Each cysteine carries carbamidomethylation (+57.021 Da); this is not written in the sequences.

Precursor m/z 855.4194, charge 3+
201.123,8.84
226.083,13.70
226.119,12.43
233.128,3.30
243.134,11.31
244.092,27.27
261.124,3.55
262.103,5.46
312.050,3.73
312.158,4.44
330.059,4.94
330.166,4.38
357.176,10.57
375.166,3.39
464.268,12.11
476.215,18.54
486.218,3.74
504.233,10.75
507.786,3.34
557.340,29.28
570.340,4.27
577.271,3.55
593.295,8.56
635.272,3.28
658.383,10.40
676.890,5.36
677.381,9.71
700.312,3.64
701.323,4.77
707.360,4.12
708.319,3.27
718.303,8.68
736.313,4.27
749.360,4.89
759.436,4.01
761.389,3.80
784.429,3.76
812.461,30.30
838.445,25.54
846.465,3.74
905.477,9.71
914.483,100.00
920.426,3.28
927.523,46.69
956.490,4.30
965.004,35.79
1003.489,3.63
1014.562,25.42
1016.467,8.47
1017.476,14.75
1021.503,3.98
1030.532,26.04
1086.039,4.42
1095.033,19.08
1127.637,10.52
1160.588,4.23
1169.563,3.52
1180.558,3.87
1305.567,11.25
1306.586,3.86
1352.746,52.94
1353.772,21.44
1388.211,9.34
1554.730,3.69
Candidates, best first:
* SSSLEMTPYNTPQLSPATTPANKK with an M+1 precursor | fairly confident
Monoisotopic mass: 2562.2636 Da
Share of listed intensity explained: 75%
Backbone bonds with an ion: 13 of 23
From protein: GTPase-activating protein and VPS9 domain-containing protein 1 (GAPVD1, Q14C86)
Measured neutral mass: 2563.236 Da (M+1 peak)
Residues the ladder does not order: P8-Y9, N10-T11, P12-Q13, P16-A17, P20-K24
Interpreted peaks:
914.483,y17^2
1352.746,y13
927.523,y9
965.004,y18^2
812.461,y8-H2O
557.340,y5
244.092,b3-H2O
1030.532,y19^2
1014.562,y10
1095.033,y20^2
476.215,TPYN internal
226.119,PQ internal
464.268,y9^2
243.134,LE internal
504.233,b5
357.176,b4-H2O
1127.637,y11
658.383,y6
905.477,y17-H2O^2
201.123,SL internal
718.303,b7-H2O
262.103,b3
676.890,y13^2
701.323,PYNTPQ internal
1086.039,y20-H2O^2
330.166,SLE internal
956.490,y18-NH3^2
736.313,b7
759.436,y7
1021.503,y19-H2O^2
784.429,y15^2
486.218,b5-H2O
261.124,PY internal
375.166,PYN internal
507.786,y10^2
233.128,PY-CO internal
635.272,b6
708.319,a7

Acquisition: Source organism: Homo sapiens. Sample conditions: material: cell lysate tryptic digest; method: 1D RP UHPLC-MS/MS, 360 min gradient. Proteolytic enzyme: trypsin. Method used for fragmentation: HCD.